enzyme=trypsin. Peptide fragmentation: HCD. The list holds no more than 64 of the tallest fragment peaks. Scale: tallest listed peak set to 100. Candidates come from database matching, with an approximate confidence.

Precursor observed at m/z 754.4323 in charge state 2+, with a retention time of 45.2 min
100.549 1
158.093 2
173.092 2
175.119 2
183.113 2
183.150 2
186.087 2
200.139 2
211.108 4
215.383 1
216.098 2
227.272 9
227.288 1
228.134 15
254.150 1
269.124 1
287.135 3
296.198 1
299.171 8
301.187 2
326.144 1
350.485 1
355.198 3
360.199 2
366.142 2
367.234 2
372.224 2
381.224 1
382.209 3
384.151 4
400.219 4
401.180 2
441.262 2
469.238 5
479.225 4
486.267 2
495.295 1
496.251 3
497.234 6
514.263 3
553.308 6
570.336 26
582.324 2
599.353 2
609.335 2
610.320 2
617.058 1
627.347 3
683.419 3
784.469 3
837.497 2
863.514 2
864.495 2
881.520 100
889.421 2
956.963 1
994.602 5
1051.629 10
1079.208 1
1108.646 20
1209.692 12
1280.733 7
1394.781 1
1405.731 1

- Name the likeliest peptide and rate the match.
  INATGGLPTIPINAR
ID confidence: near certain

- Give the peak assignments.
  175.119 [y1 +R]; 360.199 [y3 +NA]; 570.336 [y5 +PI]; 683.419 [y6 +I]; 784.469 [y7 +T]; 881.520 [y8 +P]; 441.262 [y8++]; 994.602 [y9 +L]; 1051.629 [y10 +G]; 1108.646 [y11 +G]; 1209.692 [y12 +T]; 1280.733 [y13 +A]; 1394.781 [y14 +N]; 228.134 [b2 +IN]; 299.171 [b3 +A]; 400.219 [b4 +T]; 514.263 [b6 +GG]; 627.347 [b7 +L]; 158.093 [y1-NH3]; 553.308 [y5-NH3]; 863.514 [y8-H2O]; 864.495 [y8-NH3]; 211.108 [b2-NH3]; 382.209 [b4-H2O]; 496.251 [b6-H2O]; 497.234 [b6-NH3]; 609.335 [b7-H2O]; 610.320 [b7-NH3]; 200.139 [a2]; 372.224 [a4]; 486.267 [a6]; 599.353 [a7]; 173.092 [internal AT]; 186.087 [internal NA]; 216.098 [internal TGG]; 269.124 [internal NAT-H2O]; 287.135 [internal NAT]

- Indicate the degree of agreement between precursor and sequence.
  Taking 754.4332 as the calculated m/z, the error equals -1.2 ppm.

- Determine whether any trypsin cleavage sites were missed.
  None.

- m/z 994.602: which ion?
  m/z: 994.602 | Ion: y9 | Description: the last 9 residues (LPTIPINAR), charge 1+

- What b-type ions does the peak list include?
  b2, b3, b4, b6 and b7.